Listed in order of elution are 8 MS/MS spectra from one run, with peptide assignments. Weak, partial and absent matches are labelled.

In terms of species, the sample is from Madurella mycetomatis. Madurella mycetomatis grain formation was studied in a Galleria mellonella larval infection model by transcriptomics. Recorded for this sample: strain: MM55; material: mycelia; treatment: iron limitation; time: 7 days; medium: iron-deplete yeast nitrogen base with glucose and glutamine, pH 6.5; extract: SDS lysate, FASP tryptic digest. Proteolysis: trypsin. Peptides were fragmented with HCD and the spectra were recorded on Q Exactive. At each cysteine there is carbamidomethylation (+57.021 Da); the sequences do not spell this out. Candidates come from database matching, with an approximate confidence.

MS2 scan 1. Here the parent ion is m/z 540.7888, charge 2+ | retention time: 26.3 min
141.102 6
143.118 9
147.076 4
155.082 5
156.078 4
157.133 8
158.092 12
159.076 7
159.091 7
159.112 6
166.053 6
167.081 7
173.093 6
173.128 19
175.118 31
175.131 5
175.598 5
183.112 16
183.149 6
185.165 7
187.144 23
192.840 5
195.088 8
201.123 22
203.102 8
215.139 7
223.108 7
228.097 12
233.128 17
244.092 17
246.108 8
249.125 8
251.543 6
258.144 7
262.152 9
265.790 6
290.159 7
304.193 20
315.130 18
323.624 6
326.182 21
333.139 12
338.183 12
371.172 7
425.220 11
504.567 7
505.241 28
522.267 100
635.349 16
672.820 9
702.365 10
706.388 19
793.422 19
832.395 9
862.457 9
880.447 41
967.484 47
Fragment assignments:
m/z 175.118: y1 +R
m/z 262.152: y2 +S
m/z 706.388: y7
m/z 793.422: y8 +S
m/z 880.447: y9 +S
m/z 967.484: y10 +S
m/z 201.123: b2 +LS
m/z 158.092: y1-17
m/z 183.112: b2-18
m/z 173.128: a2
m/z 228.097: internal-SSA-18
m/z 246.108: internal-SSA
m/z 333.139: internal-SSSA
Peptide call: LSSSSSAAKSR
ID confidence: favoured
Alternatives: none

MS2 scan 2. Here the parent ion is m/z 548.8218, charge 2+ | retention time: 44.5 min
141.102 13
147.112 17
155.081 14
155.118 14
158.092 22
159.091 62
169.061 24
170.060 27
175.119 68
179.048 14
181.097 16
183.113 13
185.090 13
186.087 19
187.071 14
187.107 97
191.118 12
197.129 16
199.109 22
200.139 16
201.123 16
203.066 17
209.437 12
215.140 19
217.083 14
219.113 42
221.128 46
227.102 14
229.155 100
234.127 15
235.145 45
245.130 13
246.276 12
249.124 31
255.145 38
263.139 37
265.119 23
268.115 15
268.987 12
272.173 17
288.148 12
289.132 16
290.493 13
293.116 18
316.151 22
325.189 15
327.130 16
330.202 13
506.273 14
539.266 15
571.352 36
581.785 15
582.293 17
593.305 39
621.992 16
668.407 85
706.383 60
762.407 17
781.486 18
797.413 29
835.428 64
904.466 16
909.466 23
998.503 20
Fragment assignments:
m/z 175.119: y1 +R
m/z 571.352: y5
m/z 668.407: y6 +P
m/z 781.486: y7 +L
m/z 203.066: b2 +SD
m/z 316.151: b3 +I
m/z 158.092: y1-17
Peptide call: SDILPPVVTR
ID confidence: favoured
Alternatives: none

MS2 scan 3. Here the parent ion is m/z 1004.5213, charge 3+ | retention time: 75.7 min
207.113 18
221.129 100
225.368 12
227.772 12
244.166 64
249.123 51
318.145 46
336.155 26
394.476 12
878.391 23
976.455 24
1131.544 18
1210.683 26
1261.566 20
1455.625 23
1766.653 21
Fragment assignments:
m/z 244.166: y2 +PK
m/z 249.123: b2 +TF
m/z 336.155: b3 +S
m/z 318.145: b3-18
m/z 221.129: a2
Peptide call: TFSFPTPVDHDNVTANLNNGILTVTVPK
ID confidence: uncertain
Alternatives: none

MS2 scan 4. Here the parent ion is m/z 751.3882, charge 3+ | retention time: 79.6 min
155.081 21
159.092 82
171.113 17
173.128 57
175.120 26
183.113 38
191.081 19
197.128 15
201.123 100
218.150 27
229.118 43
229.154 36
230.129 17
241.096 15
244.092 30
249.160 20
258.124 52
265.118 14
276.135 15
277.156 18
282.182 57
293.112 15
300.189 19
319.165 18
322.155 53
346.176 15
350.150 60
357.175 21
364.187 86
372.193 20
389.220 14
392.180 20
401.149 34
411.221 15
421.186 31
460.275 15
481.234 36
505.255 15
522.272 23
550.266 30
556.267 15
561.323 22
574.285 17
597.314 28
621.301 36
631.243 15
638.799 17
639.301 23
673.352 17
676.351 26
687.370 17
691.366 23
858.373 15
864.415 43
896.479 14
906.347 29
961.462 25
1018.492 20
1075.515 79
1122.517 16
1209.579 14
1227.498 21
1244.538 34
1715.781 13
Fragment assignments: -
Peptide call: none found

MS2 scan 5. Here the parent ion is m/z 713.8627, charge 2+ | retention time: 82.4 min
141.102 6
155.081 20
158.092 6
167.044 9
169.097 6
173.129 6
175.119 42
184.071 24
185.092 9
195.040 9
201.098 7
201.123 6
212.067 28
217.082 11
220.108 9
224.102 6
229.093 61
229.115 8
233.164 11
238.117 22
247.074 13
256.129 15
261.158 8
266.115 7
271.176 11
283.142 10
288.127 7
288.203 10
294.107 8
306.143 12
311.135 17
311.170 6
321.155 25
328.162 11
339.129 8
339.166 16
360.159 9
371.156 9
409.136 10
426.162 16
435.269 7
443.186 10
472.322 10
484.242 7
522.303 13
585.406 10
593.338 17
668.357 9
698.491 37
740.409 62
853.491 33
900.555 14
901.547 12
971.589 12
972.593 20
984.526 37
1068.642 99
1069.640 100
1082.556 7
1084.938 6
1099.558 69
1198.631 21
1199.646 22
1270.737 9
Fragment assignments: -
Peptide call: unidentified

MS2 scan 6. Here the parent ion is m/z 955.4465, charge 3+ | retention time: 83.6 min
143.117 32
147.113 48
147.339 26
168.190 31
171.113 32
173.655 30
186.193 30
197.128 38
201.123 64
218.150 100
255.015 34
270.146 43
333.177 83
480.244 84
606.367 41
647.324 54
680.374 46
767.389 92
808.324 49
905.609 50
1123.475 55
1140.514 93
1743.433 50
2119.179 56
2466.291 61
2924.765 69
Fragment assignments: -
Peptide call: unknown

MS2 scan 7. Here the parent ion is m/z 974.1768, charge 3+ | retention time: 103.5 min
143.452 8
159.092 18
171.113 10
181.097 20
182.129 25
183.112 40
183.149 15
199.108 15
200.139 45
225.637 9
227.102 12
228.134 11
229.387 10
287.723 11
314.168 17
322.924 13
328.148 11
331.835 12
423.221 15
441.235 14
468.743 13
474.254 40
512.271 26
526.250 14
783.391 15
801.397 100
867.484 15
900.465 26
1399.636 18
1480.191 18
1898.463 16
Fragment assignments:
m/z 474.254: y4
m/z 801.397: y7 +PET
m/z 900.465: y8 +V
m/z 228.134: b2 +QV
m/z 783.391: y7-18
m/z 200.139: a2
m/z 328.148: internal-PET
m/z 441.235: internal-PTLE
m/z 512.271: internal-PTLEA
Peptide call: QVPTLEALLEEADFITLHVPETPETK
ID confidence: uncertain
Alternatives: none

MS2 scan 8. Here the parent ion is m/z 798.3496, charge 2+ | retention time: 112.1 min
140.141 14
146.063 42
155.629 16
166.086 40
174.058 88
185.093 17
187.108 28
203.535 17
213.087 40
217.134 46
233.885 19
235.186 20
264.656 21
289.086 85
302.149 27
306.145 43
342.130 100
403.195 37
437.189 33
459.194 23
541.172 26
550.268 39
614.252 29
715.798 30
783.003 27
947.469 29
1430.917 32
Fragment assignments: -
Peptide call: not identified